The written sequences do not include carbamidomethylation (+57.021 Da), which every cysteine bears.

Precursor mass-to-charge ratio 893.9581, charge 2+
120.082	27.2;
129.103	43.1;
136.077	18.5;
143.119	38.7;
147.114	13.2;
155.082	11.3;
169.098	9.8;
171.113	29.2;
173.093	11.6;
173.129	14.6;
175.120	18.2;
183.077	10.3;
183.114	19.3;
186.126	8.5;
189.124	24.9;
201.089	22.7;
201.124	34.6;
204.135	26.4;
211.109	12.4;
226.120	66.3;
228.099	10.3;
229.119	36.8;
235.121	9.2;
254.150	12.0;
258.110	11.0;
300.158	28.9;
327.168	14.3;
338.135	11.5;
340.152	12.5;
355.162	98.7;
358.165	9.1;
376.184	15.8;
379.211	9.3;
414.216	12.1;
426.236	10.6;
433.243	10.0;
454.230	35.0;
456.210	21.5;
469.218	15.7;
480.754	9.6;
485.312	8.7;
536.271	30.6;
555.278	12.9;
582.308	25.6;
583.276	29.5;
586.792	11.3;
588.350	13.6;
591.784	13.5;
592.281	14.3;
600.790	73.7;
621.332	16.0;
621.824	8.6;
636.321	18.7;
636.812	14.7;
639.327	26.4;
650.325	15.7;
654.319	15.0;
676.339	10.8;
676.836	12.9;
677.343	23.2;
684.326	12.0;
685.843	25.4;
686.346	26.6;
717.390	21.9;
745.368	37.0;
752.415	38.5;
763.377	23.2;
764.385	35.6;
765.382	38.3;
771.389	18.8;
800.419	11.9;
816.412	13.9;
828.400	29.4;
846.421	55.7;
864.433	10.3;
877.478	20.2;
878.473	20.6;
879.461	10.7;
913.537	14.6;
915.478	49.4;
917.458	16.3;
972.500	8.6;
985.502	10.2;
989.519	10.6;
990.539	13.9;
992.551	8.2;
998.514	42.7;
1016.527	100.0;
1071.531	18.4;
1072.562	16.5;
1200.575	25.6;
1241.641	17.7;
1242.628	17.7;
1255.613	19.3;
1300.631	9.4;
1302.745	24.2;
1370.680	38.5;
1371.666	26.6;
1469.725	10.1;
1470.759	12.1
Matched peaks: 189.124 y2+ +AV, 771.389 y7+, 171.113 b2+ +VA, 639.327 b6+, 752.415 b7+ +L, 915.478 b8+ +Y, 1016.527 b9+ +T, 1241.641 b11+ +PQ, 1370.680 b12+ +E, 685.843 b12++, 1469.725 b13+ +V, 300.158 y3-H2O+, 998.514 b9-H2O+, 676.836 b12-H2O++, 143.119 a2+, 327.168 internal-TPQ, 340.152 internal-EVE-H2O, 355.162 internal-PQE, 358.165 internal-EVE, 414.216 internal-YHL, 454.230 internal-PQEV, 456.210 internal-TPQE, 469.218 internal-PAYH, 582.308 internal-PAYHL, 583.276 internal-PQEVE, 745.368 internal-PAYHLY, 136.077 immonium Y, 686.346 b12++ isotope
Top candidate: VAPAYHLYTPQEVEAV
Match confidence: secure
Theoretical neutral mass: 1785.8938 Da
Mass error: +4.4 ppm
Bond coverage: 9 of 15
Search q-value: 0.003
Observed mass: 1785.902 Da
Specificity: one end was not made by the enzyme

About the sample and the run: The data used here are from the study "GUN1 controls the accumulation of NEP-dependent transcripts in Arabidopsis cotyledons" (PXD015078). The sample originates from Arabidopsis thaliana. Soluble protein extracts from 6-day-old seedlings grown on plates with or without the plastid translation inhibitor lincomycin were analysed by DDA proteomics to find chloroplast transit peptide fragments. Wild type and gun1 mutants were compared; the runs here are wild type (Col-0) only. Recorded for this sample: strain: Col-0; genotype: wild type; material: seedlings (cotyledons); treatment: lincomycin; time: 6 days after sowing; extract: soluble protein fraction. Protein digestion was performed with trypsin. Data acquired on Q Exactive.